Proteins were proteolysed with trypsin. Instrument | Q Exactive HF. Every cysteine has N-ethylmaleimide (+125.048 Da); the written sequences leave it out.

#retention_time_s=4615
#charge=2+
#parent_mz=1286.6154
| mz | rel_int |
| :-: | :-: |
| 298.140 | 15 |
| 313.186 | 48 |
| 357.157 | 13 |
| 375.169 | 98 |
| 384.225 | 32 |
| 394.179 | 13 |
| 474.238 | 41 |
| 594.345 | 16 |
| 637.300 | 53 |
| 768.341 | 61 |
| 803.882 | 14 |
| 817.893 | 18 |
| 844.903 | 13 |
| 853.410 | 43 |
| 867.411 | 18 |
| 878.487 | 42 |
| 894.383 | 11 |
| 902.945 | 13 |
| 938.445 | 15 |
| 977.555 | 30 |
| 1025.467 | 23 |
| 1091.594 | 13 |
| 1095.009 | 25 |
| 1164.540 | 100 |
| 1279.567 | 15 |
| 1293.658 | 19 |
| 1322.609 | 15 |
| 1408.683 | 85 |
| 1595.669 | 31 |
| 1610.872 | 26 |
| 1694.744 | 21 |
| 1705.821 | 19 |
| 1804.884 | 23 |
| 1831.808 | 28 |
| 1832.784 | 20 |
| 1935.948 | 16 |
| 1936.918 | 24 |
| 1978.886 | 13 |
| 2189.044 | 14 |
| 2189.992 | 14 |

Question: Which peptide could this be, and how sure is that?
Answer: {"VVNAPIFHVNSDDPEAVMYVCK": "99%"}

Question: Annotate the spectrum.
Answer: 375.169 y2 | 474.238 y3 | 637.300 y4 | 768.341 y5 | 867.411 y6 | 938.445 y7 | 1164.540 y9 | 1279.567 y10 | 1595.669 y13 | 1694.744 y14 | 1831.808 y15 | 1095.009 y18^2 | 313.186 b3 | 384.225 b4 | 878.487 b8 | 977.555 b9 | 1091.594 b10 | 1293.658 b12 | 1408.683 b13 | 817.893 b15^2 | 1705.821 b16 | 853.410 b16^2 | 1804.884 b17 | 902.945 b17^2 | 357.157 y2-H2O | 844.903 b16-NH3^2 | 298.140 internal-PEA | 394.179 internal-VMY

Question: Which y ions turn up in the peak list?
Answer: y2, y3, y4, y5, y6, y7, y9, y10, y13, y14, y15 and y18.

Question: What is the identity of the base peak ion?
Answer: m/z 1164.540 corresponds to y9, i.e. the last 9 residues (PEAVMYVCK), charge 1+.

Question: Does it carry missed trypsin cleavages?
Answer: Missed sites: 0.